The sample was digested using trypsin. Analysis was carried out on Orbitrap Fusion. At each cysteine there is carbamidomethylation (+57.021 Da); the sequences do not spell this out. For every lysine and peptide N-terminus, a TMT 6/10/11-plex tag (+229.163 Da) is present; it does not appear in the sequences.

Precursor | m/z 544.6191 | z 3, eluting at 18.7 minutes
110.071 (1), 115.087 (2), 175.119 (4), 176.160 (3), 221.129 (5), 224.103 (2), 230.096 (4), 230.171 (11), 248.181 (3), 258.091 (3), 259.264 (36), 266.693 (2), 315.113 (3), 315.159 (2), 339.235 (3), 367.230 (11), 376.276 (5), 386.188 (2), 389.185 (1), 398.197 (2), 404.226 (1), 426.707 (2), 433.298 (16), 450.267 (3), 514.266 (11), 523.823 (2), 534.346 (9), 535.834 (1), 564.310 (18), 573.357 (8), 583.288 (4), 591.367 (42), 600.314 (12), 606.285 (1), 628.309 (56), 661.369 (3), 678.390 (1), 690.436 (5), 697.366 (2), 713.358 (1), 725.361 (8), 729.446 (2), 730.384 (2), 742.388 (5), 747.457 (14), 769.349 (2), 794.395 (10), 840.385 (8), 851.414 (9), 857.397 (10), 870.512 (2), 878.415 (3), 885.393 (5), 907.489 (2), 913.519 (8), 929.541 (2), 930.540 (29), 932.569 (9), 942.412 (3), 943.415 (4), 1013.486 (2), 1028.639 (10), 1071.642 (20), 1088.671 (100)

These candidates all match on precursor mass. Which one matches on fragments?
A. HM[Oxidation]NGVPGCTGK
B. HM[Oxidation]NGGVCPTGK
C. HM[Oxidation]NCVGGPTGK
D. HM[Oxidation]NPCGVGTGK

Select D (HM[Oxidation]NPCGVGTGK). Matches among the b and y ions: 6 for A, 6 for B, 6 for C and 13 for D.

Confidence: almost certain, 99%
Peak labels: 110.07 -> immonium H, 230.17 -> tag ion, 315.11 -> int PCG, 339.24 -> a1, 367.23 -> b1, 376.28 -> y1, 433.30 -> y2, 450.27 -> b2-CH4SO, 514.27 -> b2, 534.35 -> y3, 564.31 -> b3-CH4SO, 573.36 -> y4-H2O, 591.37 -> y4, 600.31 -> a3, 628.31 -> b3, 690.44 -> y5, 697.37 -> a4, 725.36 -> b4, 729.45 -> y6-H2O, 747.46 -> y6, 857.40 -> a5, 878.42 -> b6-CH4SO, 885.39 -> b5, 907.49 -> y7, 942.41 -> b6